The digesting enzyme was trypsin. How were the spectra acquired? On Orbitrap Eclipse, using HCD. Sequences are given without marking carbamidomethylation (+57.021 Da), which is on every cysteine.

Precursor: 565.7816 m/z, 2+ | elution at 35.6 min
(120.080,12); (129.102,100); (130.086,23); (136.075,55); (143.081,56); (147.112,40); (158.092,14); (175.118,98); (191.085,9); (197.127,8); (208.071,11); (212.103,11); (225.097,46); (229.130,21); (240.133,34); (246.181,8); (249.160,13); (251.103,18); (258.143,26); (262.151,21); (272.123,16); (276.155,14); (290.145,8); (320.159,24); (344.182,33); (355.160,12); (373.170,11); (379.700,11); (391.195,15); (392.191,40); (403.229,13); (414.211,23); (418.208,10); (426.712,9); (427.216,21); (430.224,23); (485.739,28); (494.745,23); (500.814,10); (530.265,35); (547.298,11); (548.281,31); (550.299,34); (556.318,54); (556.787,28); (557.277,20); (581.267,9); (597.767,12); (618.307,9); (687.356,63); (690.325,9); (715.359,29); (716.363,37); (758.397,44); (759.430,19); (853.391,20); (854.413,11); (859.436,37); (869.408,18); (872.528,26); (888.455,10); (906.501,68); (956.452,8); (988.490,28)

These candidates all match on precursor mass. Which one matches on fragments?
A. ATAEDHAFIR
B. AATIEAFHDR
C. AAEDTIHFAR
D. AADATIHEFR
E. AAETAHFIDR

Choice E, AAETAHFIDR. In terms of matched b and y ions, the counts are 6 for A, 7 for B, 9 for C, 6 for D and 18 for E.

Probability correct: 0.99
Labelled peaks:
y1	175.118
y2	290.145
y3	403.229
y4	550.299
y5	687.356
y5^2+	344.182
y6	758.397
y6^2+	379.700
y7	859.436
y7^2+	430.224
y8	988.490
y8^2+	494.745
y9^2+	530.265
b2	143.081
b3	272.123
b4	373.170
b6	581.267
b9	956.452
y1-NH3	158.092
y8-H2O^2+	485.739
b4-H2O	355.160
immonium F	120.080